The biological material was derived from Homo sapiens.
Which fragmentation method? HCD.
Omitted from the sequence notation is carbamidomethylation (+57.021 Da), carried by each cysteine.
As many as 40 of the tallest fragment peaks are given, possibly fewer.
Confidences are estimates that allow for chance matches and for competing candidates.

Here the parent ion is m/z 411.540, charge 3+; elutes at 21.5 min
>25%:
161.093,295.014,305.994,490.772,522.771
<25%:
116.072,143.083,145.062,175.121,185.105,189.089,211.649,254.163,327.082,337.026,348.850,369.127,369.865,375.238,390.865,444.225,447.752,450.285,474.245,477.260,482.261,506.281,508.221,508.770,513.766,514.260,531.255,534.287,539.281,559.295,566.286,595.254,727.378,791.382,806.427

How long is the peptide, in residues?
A total of 11 residues.

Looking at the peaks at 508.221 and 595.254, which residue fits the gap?
Observed 87.033, residue mass 87.032, matched to serine (S).

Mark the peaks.
175.12 y1; 508.22 y4; 595.25 y5; 791.38 y7; 474.25 y8++; 522.77 y9++; 348.85 y9+++; 566.29 y10++; 189.09 b2; 444.23 y4-CH4SO; 531.26 y5-CH4SO; 727.38 y7-CH4SO; 490.77 y9-CH4SO++; 513.77 y9-H2O++; 514.26 y9-NH3++; 534.29 y10-CH4SO++; 161.09 a2; 450.29 internal-PRPV

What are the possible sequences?
TSPRPVSGM[Oxidation]ER, 0.90